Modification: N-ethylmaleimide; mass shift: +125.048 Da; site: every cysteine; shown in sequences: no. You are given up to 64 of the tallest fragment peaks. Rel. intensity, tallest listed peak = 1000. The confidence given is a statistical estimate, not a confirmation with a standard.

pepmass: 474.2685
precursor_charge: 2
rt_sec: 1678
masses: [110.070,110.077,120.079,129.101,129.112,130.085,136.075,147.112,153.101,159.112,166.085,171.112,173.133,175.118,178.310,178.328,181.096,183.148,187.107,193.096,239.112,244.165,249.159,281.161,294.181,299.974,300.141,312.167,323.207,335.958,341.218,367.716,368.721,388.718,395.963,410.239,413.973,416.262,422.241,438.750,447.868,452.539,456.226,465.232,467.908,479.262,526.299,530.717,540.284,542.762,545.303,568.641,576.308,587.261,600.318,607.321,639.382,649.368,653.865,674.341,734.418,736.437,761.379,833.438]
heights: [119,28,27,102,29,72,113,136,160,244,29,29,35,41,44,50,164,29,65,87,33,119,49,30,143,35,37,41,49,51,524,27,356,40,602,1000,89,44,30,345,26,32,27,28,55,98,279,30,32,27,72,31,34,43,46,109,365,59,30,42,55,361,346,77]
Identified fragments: 147.112 -> y1, 244.165 -> y2, 341.218 -> y3, 526.299 -> y5, 639.382 -> y6, 736.437 -> y7, 368.721 -> y7²⁺, 410.239 -> y8²⁺, 438.750 -> y9²⁺, 422.241 -> b5, 479.262 -> b6, 607.321 -> b7, 129.101 -> y1-H2O, 130.085 -> y1-NH3, 323.207 -> y3-H2O, 153.101 -> T(-18.01)P-CO internal, 171.112 -> LG internal, 181.096 -> T(-18.01)P internal, 294.181 -> T(-18.01)PL internal
Leading candidate: AGT(-18.01)PLGQPPK
Match probability: 90%
Molecular formula: C43H70N12O12; Theoretical neutral mass: 946.5236 Da; Protein: BY PROTMAP: gi|472581879|gb|EMS19594.1| checkpoint serine/threonine-protein kinase [Rhodosporidium toruloides NP11] gi|647402867|emb|CDR49069.1| RHTO0S22e02476g1_1 [Rhodosporidium toruloides] (FGENESH: predicted gene_15.116, A0A0K3CMT0); Protein positions: 795-804; Stretches of unproven order: none

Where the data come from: The study covers Yarrowia lipolytica and Rhodotorula toruloides. Sample details: strain: IFO0880; material: cells; method: label-free data-dependent acquisition, Orbitrap Fusion Lumos. Protease for the digest: trypsin. Fragmentation mode: HCD.